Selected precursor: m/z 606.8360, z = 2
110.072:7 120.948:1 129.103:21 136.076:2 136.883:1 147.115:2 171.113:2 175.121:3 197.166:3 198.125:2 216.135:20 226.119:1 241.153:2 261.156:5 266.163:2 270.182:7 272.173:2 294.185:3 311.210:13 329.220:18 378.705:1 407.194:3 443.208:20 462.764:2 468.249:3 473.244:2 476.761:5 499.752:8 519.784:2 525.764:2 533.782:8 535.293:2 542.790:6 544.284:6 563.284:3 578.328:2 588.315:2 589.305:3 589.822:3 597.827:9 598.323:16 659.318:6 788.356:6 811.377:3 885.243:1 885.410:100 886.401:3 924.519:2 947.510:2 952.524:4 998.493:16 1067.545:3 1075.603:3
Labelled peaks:
* 147.12 = y1 +K
* 261.16 = y2 +N
* 947.51 = y8
* 1075.60 = y9 +K
* 266.16 = b2 +HK
* 952.52 = b8
* 476.76 = b8(2+)
* 533.78 = b9(2+) +N
* 129.10 = y1-H2O
* 468.25 = b8-NH3(2+)
* 924.52 = a8
* 597.83 = p-H2O(2+)
* 598.32 = p-NH3(2+)
* 110.07 = H immonium
Rank 1: HKRFPNTANK
Confidence: 0.90
Precursor mass error: +4.2 ppm
From protein: Small acid-soluble spore protein, alpha/beta-type, conserved site (DEACI_0850, A0A8S0X0S5)
Residues whose order the peaks leave open: R3-A8
Likely also present: SKLPEDASNPR (2+), giving y1 175.12, b2 216.14, y2 272.17, b3 329.22, y5 544.28, y6 659.32, y7 788.36, y8 885.41, y9 998.49

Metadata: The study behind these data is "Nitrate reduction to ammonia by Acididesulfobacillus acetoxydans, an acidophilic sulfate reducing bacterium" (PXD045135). The sample is from Acididesulfobacillus acetoxydans. Experimental condition: strain: DSM 29876; material: cells; medium: anoxic basal medium with glycerol and yeast extract; time: mid-exponential phase; treatment: sulfate as electron acceptor (20 mM sulfate). Peptides were produced with trypsin as the protease. MS instrument: Orbitrap Exploris 480 | fragmentation: HCD.